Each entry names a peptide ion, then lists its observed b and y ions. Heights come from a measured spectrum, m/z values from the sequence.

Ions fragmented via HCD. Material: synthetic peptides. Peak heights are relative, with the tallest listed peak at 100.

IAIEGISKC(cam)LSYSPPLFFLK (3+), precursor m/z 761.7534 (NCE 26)
147.113	10	y1+
185.128	37	b2+
260.197	8	y2+
298.213	18	b3+
382.739	3	y6++
407.265	7	y3+
427.255	12	b4+
431.265	58	y7++
474.781	13	y8++
484.277	14	b5+
486.763	7	b9++
543.305	2	b10++
554.334	3	y4+
586.821	10	b11++
597.361	36	b6+
656.371	2	y11++
711.869	8	b13++
760.395	2	b14++
764.471	26	y6+
800.434	5	y13++
812.488	3	b8+
843.950	21	y14++
861.523	100	y7+
900.492	7	y15++
929.003	41	y16++
948.555	50	y8+
972.518	13	b9+
993.524	44	y17++
1050.066	30	y18++
1085.584	28	y19++
1085.602	28	b10+
1111.619	20	y9+
1172.634	11	b11+
1198.651	18	y10+
1335.698	6	b12+
1422.730	4	b13+

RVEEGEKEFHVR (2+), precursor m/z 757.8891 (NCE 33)
175.119	100	y1+
385.219	25	b3+
514.262	30	b4+
558.315	41	y4+
621.299	60	b10++
670.833	30	b11++
679.839	26	y11++
700.326	18	b6+
815.452	23	y6+
957.464	39	b8+
1001.516	36	y8+
1104.532	18	b9+
1130.559	35	y9+
1241.591	14	b10+
1259.601	13	y10+
1340.659	35	b11+
1358.670	27	y11+

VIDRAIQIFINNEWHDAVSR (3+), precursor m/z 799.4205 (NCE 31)
175.119	24	y1+
213.160	8	b2+
262.151	21	y2+
334.708	2	b6++
342.675	47	y6++
361.219	12	y3+
398.737	57	b7++
432.257	53	y4+
435.714	32	y7++
455.279	31	b8++
484.288	6	b4+
500.236	9	y8++
528.814	21	b9++
547.283	67	y5+
555.325	4	b5+
557.257	24	y9++
585.356	7	b10++
614.279	30	y10++
642.377	5	b11++
668.409	23	b6+
670.821	20	y11++
684.342	100	y6+
699.399	11	b12++
744.355	13	y12++
763.920	15	b13++
796.468	73	b7+
800.897	6	y13++
856.960	6	b14++
864.926	4	y14++
870.422	70	y7+
909.552	89	b8+
925.489	10	b15++
983.003	15	b16++
999.464	22	y8+
1018.521	7	b17++
1056.620	54	b9+
1068.055	6	b18++
1113.507	24	y9+
1169.704	26	b10+
1227.550	43	y10+
1283.747	9	b11+
1340.634	16	y11+
1397.790	4	b12+
1487.703	8	y12+
1526.833	19	b13+
1712.912	7	b14+

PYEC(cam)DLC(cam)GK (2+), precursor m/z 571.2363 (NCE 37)
147.113	14	y1+
204.134	36	y2+
261.123	36	b2+
364.165	100	y3+
376.657	1	y6++
390.166	16	b3+
477.249	40	y4+
522.710	1	y8++
550.197	6	b4+
592.276	22	y5+
665.224	20	b5+
752.307	44	y6+
778.308	2	b6+
881.349	51	y7+
1044.412	47	y8+

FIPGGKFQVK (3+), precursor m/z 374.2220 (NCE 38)
147.113	100	y1+
246.181	54	y2+
261.158	11	y4++
261.160	11	b2+
325.205	5	y5++
353.716	9	y6++
358.213	9	b3+
374.240	25	y3+
382.227	17	y7++
430.753	14	y8++
521.308	65	y4+
649.403	10	y5+
706.425	14	y6+
747.419	3	b7+
763.446	68	y7+
860.499	2	y8+

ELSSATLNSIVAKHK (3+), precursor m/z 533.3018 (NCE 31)
147.113	11	y1+
243.134	13	b2+
284.172	25	y2+
391.748	2	y7++
412.267	7	y3+
448.769	14	y8++
483.304	22	y4+
505.311	24	y9++
555.835	57	y10++
582.372	40	y5+
591.354	63	y11++
634.870	48	y12++
678.386	100	y13++
695.456	13	y6+
734.928	3	y14++
782.488	19	y7+
896.531	29	y8+
1009.615	9	y9+
1110.663	3	y10+

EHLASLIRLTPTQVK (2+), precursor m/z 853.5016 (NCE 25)
147.113	35	y1+
246.181	22	y2+
267.109	36	b2+
374.240	22	y3+
380.193	58	b3+
451.230	31	b4+
572.340	83	y5+
720.451	45	y13++
730.915	57	b13++
780.449	100	b14++
788.980	29	y14++
942.573	26	y8+
1055.657	21	y9+
1134.663	90	b10+
1326.810	42	y12+
1439.894	35	y13+
1460.822	22	b13+

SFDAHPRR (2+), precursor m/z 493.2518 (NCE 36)
175.119	100	y1+
235.108	21	b2+
283.169	15	y4++
318.688	94	y5++
350.135	31	b3+
376.202	15	y6++
428.273	48	y3+
449.736	9	y7++
558.231	16	b5+
565.332	3	y4+
636.369	3	y5+
751.396	8	y6+
811.385	4	b7+